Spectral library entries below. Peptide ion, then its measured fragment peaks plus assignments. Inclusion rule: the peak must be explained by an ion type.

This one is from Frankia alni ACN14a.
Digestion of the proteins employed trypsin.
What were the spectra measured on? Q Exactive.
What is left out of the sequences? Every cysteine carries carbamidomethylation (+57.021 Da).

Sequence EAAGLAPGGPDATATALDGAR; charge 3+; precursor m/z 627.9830
143.12 101 GL-CO internal
155.08 229 PG internal
157.13 280 LA-CO internal
158.09 97 y1-NH3
169.10 77 AP internal
171.11 117 GL internal
173.09 317 a2
175.12 509 y1
183.08 102 b2-H2O
185.13 231 LA internal
187.07 82 DA internal
200.10 97 AAG internal
201.09 235 b2
212.10 154 PGG internal
213.09 154 PD internal
226.12 138 APG internal
242.15 213 AGL internal
254.11 184 b3-H2O
270.11 77 GPD internal
272.12 115 b3
283.14 127 APGG internal
284.12 106 PDA internal
286.15 72 y3-NH3
303.18 999 y3
311.14 412 b4-H2O
313.19 157 AAGL internal
329.15 131 b4
414.23 197 a5
418.20 290 y4
424.18 368 PGGPD internal
442.23 238 b5
485.27 154 a6
513.27 251 b6
531.29 609 y5
602.33 639 y6
676.33 298 y15-H2O(2+)
685.34 278 y15(2+)
703.38 917 y7
711.86 74 y16-H2O(2+)
724.36 87 b9
756.40 100 y8-H2O
774.41 590 y8
857.44 132 y9-H2O
875.46 431 y9
928.49 138 y10-H2O
946.49 160 y10
Est. probability: 0.99

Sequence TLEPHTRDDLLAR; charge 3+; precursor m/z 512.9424
110.07 59 imm H
112.09 25 imm R-NH3
158.09 33 y1-NH3
175.12 210 y1
187.14 907 a2
197.13 26 b2-H2O
207.12 11 PH-CO internal
215.14 290 b2
229.13 11 y2-NH3
235.12 45 PH internal
243.13 20 LE internal
246.16 34 y2
344.18 12 b3
398.55 104 y10(3+)
472.33 110 y4
480.27 66 y8(2+)
540.29 33 y9-NH3(2+)
548.80 97 y9(2+)
587.35 32 y5
588.32 54 y10-H2O(2+)
597.32 999 y10(2+)
652.84 208 y11-H2O(2+)
661.84 448 y11(2+)
702.38 27 y6
718.39 85 y12(2+)
722.32 50 PHTRDD internal
942.50 23 y8-NH3
Est. probability: 0.99

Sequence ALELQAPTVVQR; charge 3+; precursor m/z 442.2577
101.07 214 imm Q
102.06 32 imm E
112.09 11 imm R-NH3
157.13 999 a2
171.11 90 PT-CO internal
171.15 11 VV-CO internal
172.11 42 QA-CO internal
175.12 173 y1
181.10 45 PT-H2O internal
185.13 451 b2
199.11 54 PT internal
199.14 11 VV internal
200.10 66 QA internal
215.14 205 LE-CO internal
225.12 133 LE-H2O internal
228.13 32 VQ internal
242.15 182 LQ internal
243.13 110 LE internal
251.16 13 y4(2+)
270.15 14 APT internal
280.17 37 PTV-H2O internal
286.15 65 y2-NH3
292.68 18 y5-H2O(2+)
296.16 32 b3-H2O
298.18 18 PTV internal
303.18 143 y2
313.19 50 LQA internal
314.17 205 b3
341.21 14 y6-H2O(2+)
350.21 263 y6(2+)
353.18 243 ELQ-H2O internal
356.22 16 LEL internal
371.19 92 ELQ internal
385.22 43 y3-NH3
399.26 30 a4
402.25 385 y3
427.26 96 b4
484.28 11 y4-NH3
501.31 347 y4
555.32 39 b5
584.36 17 y5-H2O
602.36 343 y5
626.35 50 b6
681.40 366 y6-H2O
699.42 525 y6
752.44 148 y7-H2O
770.45 174 y7
880.50 50 y8-H2O
898.51 49 y8
Est. probability: 0.99